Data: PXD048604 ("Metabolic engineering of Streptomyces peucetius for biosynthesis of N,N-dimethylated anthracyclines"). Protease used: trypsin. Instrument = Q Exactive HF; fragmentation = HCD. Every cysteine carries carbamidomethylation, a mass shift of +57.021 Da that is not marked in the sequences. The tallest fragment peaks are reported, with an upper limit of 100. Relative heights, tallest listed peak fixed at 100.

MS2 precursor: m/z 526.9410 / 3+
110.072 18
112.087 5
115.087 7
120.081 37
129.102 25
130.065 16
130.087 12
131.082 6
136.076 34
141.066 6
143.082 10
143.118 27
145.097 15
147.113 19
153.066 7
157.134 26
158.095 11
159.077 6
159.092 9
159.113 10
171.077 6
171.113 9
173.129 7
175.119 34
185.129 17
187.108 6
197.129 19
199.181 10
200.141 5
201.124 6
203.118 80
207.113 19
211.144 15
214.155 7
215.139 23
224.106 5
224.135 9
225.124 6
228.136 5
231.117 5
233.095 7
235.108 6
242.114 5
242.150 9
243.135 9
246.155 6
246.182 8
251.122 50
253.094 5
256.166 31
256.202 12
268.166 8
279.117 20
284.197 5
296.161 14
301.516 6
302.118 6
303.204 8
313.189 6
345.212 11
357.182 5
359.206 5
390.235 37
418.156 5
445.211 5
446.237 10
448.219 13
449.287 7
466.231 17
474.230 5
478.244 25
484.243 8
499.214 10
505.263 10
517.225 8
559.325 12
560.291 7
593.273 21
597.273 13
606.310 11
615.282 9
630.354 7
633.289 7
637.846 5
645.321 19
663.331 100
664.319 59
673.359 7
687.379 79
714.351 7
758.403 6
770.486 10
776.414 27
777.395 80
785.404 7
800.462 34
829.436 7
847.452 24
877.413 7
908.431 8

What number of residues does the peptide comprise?
16 residues in total.

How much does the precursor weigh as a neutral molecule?
The m/z less the proton mass (1.00728), all multiplied by 3, is 1577.801 Da.

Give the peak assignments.
  147.113 y(1)
  246.182 y(2)
  303.204 y(3)
  390.235 y(4)
  505.263 y(5)
  606.310 y(6)
  663.331 y(7)
  776.414 y(8)
  847.452 y(9)
  243.135 b(2)
  633.289 b(6)
  129.102 y(1)-18
  130.087 y(1)-17
  187.108 y(4)-17^2
  645.321 y(7)-18
  758.403 y(8)-18
  829.436 y(9)-18
  225.124 b(2)-18
  296.161 b(3)-18
  484.243 b(5)-18
  615.282 b(6)-18
  714.351 b(7)-18
  215.139 a(2)
  242.150 int ALG
  284.197 int VAL

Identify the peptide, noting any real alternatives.
* ELASTMVALGTDSGVK	confident

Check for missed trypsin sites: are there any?
No missed cleavages.

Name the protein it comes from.
Thymidine phosphorylase (OGH68_22840, A0ABY6IDU4), residues 216 to 231.

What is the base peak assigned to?
The peak at m/z 663.331 is y(7): the last 7 residues (GTDSGVK), charge 1+.